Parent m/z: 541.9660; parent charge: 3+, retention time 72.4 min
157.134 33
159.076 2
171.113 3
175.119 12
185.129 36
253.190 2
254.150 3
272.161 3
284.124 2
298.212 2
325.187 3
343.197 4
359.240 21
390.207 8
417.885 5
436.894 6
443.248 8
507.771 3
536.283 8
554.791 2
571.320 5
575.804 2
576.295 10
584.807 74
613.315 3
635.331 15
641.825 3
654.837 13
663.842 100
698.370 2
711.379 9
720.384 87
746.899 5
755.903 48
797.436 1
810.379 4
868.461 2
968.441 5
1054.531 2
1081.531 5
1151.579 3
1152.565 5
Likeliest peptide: IAIGTPGEASRPDAIR
Est. probability: 99%
Mods: none
Elemental formula: C69H118N22O23
Error: +1.3 ppm
Share of listed intensity explained: 90%
Backbone bonds with an ion: 11 of 15
Precursor neutral mass: 1622.876 Da
Order not fixed by the main ion series: A9-R11, P12-D13, A14-I15
Ions assigned: a2 at 157.134, internal-GT at 159.076, internal-IG at 171.113, y1 at 175.119, b2 at 185.129, internal-IGT-H2O at 254.150, internal-IGT at 272.161, internal-PGE at 284.124, b3 at 298.212, internal-AIGT at 343.197, y3 at 359.240, y8^2 at 443.248, y9^2 at 507.771, y10^2 at 536.283, y5 at 571.320, y11-NH3^2 at 576.295, y11^2 at 584.807, y12^2 at 635.331, y13-H2O^2 at 654.837, y13^2 at 663.842, y14-H2O^2 at 711.379, y14^2 at 720.384, y15-H2O^2 at 746.899, y15^2 at 755.903, y8-NH3 at 868.461, y10-NH3 at 1054.531, y11-NH3 at 1151.579

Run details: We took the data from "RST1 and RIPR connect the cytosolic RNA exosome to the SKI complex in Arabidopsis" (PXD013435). The sample analysed here came from Arabidopsis thaliana. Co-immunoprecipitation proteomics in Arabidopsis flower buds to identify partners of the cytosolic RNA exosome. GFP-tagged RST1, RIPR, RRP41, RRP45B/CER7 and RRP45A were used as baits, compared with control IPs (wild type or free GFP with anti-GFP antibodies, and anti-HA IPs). The sample: strain: Col-0; material: flower buds. Enzyme used for proteolysis: trypsin. Measured on Q Exactive.